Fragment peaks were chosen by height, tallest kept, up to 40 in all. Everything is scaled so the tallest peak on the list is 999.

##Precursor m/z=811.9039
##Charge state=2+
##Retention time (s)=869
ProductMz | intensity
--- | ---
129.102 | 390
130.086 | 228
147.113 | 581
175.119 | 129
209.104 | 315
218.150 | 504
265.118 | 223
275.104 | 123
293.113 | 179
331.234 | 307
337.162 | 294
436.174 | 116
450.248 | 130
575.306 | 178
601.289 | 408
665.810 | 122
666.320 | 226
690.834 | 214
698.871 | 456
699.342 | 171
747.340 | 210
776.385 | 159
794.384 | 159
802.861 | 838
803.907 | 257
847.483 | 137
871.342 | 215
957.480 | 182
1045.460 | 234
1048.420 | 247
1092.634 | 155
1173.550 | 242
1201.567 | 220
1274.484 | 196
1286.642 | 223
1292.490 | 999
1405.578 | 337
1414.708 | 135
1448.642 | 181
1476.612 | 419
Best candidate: AHQLKDTDVNYYR, 0.99
Formula: C71H107N21O23
Calculated mass: 1621.7849 Da
Intensity explained: 18%
Bond coverage: 6 of 12
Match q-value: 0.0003
Species: Cellulophaga lytica
Residues the ladder does not order: D6-Y12
Labelled peaks:
m/z 175.12: y1
m/z 1045.46: y8
m/z 1173.55: y9
m/z 1286.64: y10
m/z 1414.71: y11
m/z 776.39: y12++
m/z 209.10: b2
m/z 337.16: b3
m/z 450.25: b4
m/z 699.34: y11-NH3++

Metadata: Species in the dataset: Cellulophaga lytica and Pseudosulfitobacter pseudonitzschiae. Sample conditions: material: cells from agar colonies; medium: RMAR agar (1.2% agar). Proteins were proteolysed with trypsin. Measured on Orbitrap Exploris 480 (HCD).